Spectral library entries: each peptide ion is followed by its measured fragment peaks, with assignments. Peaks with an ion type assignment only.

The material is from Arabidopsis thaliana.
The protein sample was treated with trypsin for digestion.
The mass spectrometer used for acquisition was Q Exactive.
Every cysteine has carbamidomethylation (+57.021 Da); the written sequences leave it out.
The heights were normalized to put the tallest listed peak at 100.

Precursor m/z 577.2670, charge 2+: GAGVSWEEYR
[
101.071	24 = a2
129.066	26 = b2
129.102	70 = internal GV-CO
136.076	10 = immonium Y
157.097	5 = internal GV
158.093	5 = a3
159.092	11 = immonium W
175.119	21 = y1
186.087	40 = b3
246.123	10 = internal SW-CO
274.118	12 = internal SW
321.156	7 = y2-NH3
338.182	30 = y2
403.161	3 = internal SWE
467.224	16 = y3
596.266	22 = y4
782.342	22 = y5
851.370	3 = y6-H2O
852.361	3 = y6-NH3
869.375	100 = y6
968.449	3 = y7
1025.473	10 = y8
]
Probability: 0.99

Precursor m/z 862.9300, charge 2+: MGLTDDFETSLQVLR
[
120.081	21 = immonium F
143.118	9 = internal GL-CO
161.075	4 = a2
171.113	5 = internal GL
175.119	42 = y1
189.069	68 = b2
215.139	12 = internal LT
217.082	7 = internal TD
242.149	2 = internal LQ
254.149	8 = internal GLT-H2O
272.159	14 = internal GLT
288.203	18 = y2
302.153	30 = b3
332.109	26 = internal TDD
387.270	14 = y3
403.200	2 = b4
515.331	21 = y4
628.415	18 = y5
715.445	37 = y6
816.493	100 = y7
945.537	91 = y8
1092.606	82 = y9
1207.635	59 = y10
1322.660	76 = y11
1405.704	9 = y12-H2O
1423.712	61 = y12
]
Probability: 0.99